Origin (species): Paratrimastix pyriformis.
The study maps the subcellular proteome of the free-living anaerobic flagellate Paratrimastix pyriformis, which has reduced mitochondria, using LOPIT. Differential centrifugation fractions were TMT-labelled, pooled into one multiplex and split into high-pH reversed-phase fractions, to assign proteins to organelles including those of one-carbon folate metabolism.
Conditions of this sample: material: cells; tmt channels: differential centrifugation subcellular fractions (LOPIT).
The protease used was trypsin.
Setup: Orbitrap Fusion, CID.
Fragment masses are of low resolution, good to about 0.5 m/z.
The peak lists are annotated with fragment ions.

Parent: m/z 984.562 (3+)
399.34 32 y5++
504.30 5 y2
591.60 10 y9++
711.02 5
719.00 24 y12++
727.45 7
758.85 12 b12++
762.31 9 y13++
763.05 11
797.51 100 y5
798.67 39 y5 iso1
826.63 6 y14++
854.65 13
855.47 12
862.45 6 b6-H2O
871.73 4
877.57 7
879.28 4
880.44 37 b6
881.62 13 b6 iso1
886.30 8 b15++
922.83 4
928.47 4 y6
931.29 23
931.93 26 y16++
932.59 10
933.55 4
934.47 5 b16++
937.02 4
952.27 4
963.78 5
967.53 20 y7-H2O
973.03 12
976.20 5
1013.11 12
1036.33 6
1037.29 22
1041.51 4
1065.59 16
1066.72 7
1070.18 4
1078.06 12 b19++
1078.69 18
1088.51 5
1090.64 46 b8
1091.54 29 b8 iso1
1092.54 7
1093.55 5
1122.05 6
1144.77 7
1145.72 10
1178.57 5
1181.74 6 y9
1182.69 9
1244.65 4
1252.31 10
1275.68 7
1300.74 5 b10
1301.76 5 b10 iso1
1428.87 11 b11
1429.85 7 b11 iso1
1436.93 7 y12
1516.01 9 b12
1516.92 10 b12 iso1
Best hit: (tmt)-SLYSSLPLPLQSPTGPVGMPPVQK(tmt) (fairly confident)
Bond coverage: 10 of 23
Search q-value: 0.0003
Taxon: Paratrimastix pyriformis
Neutral mass: 2950.664 Da